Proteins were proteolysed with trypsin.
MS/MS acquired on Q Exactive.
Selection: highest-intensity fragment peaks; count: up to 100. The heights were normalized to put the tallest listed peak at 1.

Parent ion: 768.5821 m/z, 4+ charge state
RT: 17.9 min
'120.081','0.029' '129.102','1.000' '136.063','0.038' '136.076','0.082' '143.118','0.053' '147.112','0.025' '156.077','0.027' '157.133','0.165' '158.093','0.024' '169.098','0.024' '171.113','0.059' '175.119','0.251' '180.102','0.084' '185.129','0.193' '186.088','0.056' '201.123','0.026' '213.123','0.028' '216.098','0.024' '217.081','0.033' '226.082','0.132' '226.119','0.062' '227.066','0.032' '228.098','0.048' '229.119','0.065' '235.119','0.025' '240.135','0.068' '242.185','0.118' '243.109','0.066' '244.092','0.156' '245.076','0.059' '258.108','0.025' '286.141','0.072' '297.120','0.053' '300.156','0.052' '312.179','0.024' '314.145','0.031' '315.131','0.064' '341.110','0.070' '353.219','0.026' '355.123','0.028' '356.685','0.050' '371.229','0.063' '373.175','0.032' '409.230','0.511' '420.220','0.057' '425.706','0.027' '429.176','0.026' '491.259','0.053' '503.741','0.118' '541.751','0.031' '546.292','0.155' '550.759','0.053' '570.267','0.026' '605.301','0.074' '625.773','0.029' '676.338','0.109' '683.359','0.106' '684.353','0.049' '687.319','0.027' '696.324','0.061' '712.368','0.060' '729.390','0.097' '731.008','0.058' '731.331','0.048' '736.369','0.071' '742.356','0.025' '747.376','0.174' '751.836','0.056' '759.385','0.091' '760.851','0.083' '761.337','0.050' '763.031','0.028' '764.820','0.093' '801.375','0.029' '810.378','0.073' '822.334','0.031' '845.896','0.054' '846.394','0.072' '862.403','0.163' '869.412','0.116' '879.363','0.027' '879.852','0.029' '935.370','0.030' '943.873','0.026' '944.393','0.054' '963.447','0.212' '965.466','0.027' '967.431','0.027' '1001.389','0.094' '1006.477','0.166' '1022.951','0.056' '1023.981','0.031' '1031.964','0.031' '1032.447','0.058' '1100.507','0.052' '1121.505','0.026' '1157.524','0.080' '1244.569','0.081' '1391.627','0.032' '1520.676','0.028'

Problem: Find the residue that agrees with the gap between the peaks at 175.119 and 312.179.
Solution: The spacing of 137.060 matches histidine (H), whose residue mass is 137.059.

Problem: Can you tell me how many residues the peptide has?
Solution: It has 27 residues.

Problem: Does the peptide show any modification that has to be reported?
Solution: No modification to report.

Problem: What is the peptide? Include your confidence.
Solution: {"LAVDQNASSAIDENDYDEDHGEHHPHR": 0.99}

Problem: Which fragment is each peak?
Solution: y1 at 175.119 | y2 at 312.179 | y3 at 409.230 | y4 at 546.292 | y5 at 683.359 | y7 at 869.412 | y8 at 1006.477 | y8^2 at 503.741 | y9 at 1121.505 | y10^2 at 625.773 | y12^2 at 764.820 | y13^2 at 822.334 | y14^2 at 879.363 | y15^2 at 943.873 | y16^2 at 1001.389 | b2 at 185.129 | b7 at 712.368 | y1-NH3 at 158.093 | y15-NH3^2 at 935.370 | a2 at 157.133 | int. AVD at 286.141 | int. AID at 300.156 | int. QNA at 314.145 | int. DQNA at 429.176 | imm Y at 136.076

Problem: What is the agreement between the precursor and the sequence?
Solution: Error -1.4 ppm vs. calculated m/z 768.5832.